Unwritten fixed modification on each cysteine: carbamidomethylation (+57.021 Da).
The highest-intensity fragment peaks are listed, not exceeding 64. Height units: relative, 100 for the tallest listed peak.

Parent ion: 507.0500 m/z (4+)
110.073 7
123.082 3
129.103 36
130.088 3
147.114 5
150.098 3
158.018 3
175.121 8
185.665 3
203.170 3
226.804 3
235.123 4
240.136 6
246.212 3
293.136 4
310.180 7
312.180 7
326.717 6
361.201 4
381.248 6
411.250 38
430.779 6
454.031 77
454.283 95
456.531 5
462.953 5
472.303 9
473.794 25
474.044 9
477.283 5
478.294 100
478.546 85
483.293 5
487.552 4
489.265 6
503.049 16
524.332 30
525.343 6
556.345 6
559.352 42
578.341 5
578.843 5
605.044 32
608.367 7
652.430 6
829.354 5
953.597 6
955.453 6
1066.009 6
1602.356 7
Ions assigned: 175.121 = y1+; 312.180 = y2+; 411.250 = y3+; 524.332 = y4+; 652.430 = y5+; 326.717 = y5++; 477.283 = y8++; 559.352 = y15+++; 605.044 = y16+++; 454.031 = y16++++; 478.294 = y17++++; 578.341 = b11-H2O++; 110.073 = H immonium; 454.283 = y16++++ isotope; 478.546 = y17++++ isotope; 578.843 = b11-H2O++ isotope
Candidates:
  DPHGLRVVVVTAEKIVHR (prob. 90%)
Modifications: none; Calculated monoisotopic mass: 2024.1643 Da; Precursor error: +3.2 ppm; Matched intensity: 70%; Bonds covered: 9 of 17; Protein match: Serine/threonine-protein phosphatase CPPED1 (CPPED1, Q9BRF8); Position in protein: 274-291; Species: Homo sapiens; Observed mass: 2024.171 Da

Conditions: Source organism: Homo sapiens. Protein cleavage by trypsin. Fragmented using HCD.